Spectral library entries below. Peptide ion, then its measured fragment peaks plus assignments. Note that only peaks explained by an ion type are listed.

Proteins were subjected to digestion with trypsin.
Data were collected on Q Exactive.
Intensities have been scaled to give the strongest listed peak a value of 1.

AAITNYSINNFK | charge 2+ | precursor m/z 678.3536
BEGIN PEAKS
1100.532 : 0.415 <y(9)>
999.489 : 0.263 <y(8)>
885.446 : 0.448 <y(7)>
722.386 : 0.835 <y(6)>
635.355 : 0.312 <y(5)>
522.271 : 0.680 <y(4)>
505.243 : 0.406 <y(4)-NH3>
408.226 : 0.450 <y(3)>
391.199 : 0.151 <y(3)-NH3>
379.161 : 0.139 <internal-TNY>
376.161 : 0.130 <internal-NNF>
315.167 : 0.200 <internal-SIN>
294.182 : 0.315 <y(2)>
256.166 : 0.164 <b(3)>
147.113 : 0.423 <y(1)>
143.082 : 0.408 <b(2)>
136.076 : 1.000 <immonium Y>
130.086 : 0.355 <y(1)-NH3>
129.103 : 0.460 <y(1)-H2O>
120.081 : 0.344 <immonium F>
115.087 : 0.361 <a(2)>
END PEAKS
How sure: 99%